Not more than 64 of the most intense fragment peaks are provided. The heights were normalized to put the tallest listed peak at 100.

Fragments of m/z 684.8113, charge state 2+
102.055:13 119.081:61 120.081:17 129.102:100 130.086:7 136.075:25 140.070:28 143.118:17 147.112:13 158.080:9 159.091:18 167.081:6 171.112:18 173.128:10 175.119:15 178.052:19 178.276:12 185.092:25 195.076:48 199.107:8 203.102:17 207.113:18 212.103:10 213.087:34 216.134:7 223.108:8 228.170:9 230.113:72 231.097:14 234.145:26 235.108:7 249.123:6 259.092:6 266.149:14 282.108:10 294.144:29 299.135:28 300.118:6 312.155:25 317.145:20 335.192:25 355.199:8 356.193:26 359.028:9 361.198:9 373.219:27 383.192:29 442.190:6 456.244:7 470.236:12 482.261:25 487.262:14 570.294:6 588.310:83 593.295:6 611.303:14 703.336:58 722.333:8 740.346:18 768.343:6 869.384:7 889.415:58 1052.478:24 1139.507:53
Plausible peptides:
1. TQSYWDTNPTR - firm, 99%
Modifications: none
Chemical formula: C59H85N17O21
Precursor mass error: -1.9 ppm
Backbone bonds with an ion: 8 of 10
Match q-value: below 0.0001
Protein: Thrombospondin-1 (THBS1, P07996)
Taxon: Homo sapiens
Observed mass: 1367.608 Da
Stretches of unproven order: T1-Q2, P9-T10
Annotation:
102.055 13 ?
119.081 61 ?
120.081 17 ?
129.102 100 ?
130.086 7 ?
136.075 25 Y immonium
140.070 28 ?
143.118 17 ?
147.112 13 ?
158.080 9 ?
159.091 18 W immonium
167.081 6 ?
171.112 18 internal PT-CO
173.128 10 ?
175.119 15 y1
178.052 19 ?
178.276 12 ?
185.092 25 ?
195.076 48 ?
199.107 8 internal PT
203.102 17 ?
207.113 18 ?
212.103 10 b2-H2O
213.087 34 b2-NH3
216.134 7 ?
223.108 8 ?
228.170 9 ?
230.113 72 b2
231.097 14 ?
234.145 26 ?
235.108 7 ?
249.123 6 ?
259.092 6 ?
266.149 14 ?
282.108 10 ?
294.144 29 ?
299.135 28 b3-H2O
300.118 6 b3-NH3
312.155 25 ?
317.145 20 b3
335.192 25 ?
355.199 8 ?
356.193 26 y3-NH3
359.028 9 ?
361.198 9 ?
373.219 27 y3
383.192 29 ?
442.190 6 ?
456.244 7 ?
470.236 12 y4-NH3
482.261 25 ?
487.262 14 y4
570.294 6 y5-H2O
588.310 83 y5
593.295 6 ?
611.303 14 ?
703.336 58 y6
722.333 8 ?
740.346 18 ?
768.343 6 ?
869.384 7 ?
889.415 58 y7
1052.478 24 y8
1139.507 53 y9

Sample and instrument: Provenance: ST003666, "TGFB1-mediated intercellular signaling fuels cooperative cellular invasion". The biological material was derived from Homo sapiens. Experimental condition: material: conditioned medium; strain: leader subpopulation. Proteolysis: trypsin. Instrument = Thermo Orbitrap Fusion Lumos Tribrid; fragmentation = HCD.